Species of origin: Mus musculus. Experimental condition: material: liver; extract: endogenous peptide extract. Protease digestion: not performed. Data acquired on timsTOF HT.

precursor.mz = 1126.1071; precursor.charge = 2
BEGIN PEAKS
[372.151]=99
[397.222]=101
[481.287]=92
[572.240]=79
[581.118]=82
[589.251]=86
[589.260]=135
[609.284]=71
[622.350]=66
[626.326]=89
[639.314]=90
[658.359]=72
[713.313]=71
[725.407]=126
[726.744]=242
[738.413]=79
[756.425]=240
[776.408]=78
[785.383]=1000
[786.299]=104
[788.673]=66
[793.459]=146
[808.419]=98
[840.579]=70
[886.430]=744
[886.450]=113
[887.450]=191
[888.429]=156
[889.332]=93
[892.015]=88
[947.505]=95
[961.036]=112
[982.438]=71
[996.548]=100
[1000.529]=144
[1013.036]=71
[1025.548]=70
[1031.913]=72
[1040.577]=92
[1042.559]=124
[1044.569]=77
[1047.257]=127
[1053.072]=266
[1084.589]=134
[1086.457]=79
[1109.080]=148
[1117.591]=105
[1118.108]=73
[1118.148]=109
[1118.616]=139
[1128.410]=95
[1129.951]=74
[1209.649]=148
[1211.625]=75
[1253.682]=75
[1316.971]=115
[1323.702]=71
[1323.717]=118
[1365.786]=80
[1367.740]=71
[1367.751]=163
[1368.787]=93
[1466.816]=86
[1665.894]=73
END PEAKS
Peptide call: EKIQASVATNPIITPVAQENQ
Confidence: probable, 90%
Modifications: none | Molecular formula: C97H163N27O34 | Error: +6.2 ppm | Backbone bonds with an ion: 7 of 20 | Taxon: Mus musculus | Residues the ladder does not order: E1-V7, A8-T9, P11-I13, P15-V16, A17-N20
Peak labels: y3-H2O 372.151, y5-NH3 572.240, y5 589.260, internal PVAQEN 639.314, b14-NH3^2 725.407, b7-H2O 738.413, b7 756.425, y7 785.383, y8 886.430, b10 1042.559, b20-NH3^2 1044.569, b20^2 1053.072, precursor-NH3^2 1117.591, y11 1209.649, y12 1323.702, b13 1365.786, b14 1466.816